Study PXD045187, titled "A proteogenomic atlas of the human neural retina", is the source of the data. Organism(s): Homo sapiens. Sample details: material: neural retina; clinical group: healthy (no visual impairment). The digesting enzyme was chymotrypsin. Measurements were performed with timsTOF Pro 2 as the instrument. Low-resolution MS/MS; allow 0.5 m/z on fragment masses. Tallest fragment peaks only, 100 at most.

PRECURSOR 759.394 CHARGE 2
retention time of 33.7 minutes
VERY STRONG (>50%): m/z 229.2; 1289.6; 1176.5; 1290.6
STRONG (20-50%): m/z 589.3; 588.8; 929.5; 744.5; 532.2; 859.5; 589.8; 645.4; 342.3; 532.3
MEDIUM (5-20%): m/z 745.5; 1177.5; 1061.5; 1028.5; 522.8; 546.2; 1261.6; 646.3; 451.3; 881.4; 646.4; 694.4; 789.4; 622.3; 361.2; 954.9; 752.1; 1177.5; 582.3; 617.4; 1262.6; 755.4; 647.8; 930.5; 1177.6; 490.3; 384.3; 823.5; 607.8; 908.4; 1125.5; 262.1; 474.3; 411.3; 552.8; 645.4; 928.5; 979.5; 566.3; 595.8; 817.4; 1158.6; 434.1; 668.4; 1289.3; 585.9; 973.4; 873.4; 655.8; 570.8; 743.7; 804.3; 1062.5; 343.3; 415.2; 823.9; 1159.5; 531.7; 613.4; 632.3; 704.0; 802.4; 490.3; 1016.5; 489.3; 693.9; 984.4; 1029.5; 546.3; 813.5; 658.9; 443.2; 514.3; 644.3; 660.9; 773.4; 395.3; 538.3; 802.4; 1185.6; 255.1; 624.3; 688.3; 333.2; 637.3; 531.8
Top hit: NFVKGVVDSDDLPL, 99%
Theoretical neutral mass: 1516.7773 Da | Backbone bonds with an ion: 10 of 13 | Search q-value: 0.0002 | Source protein: Endoplasmin (HSP90B1, P14625) | Location: 431-444 | Neutral mass: 1516.773 Da
Explained peaks: y2 at 229.2, b2 at 262.1, a3 at 333.2, y3 at 342.3, b3 at 361.2, b4 at 489.3, b5 at 546.2, b11^2+ at 588.8, a6 at 617.4, b6 at 645.4, b7 at 744.5, b7 iso1 at 745.5, b8 at 859.5, y8 at 873.4, b9-H2O at 928.5, b9-NH3 at 929.5, b9-NH3 iso1 at 930.5, b10 at 1061.5, b10 iso1 at 1062.5, b11-H2O at 1158.6, b11 at 1176.5, b11 iso1 at 1177.5, a12 at 1261.6, b12 at 1289.6, b12 iso1 at 1290.6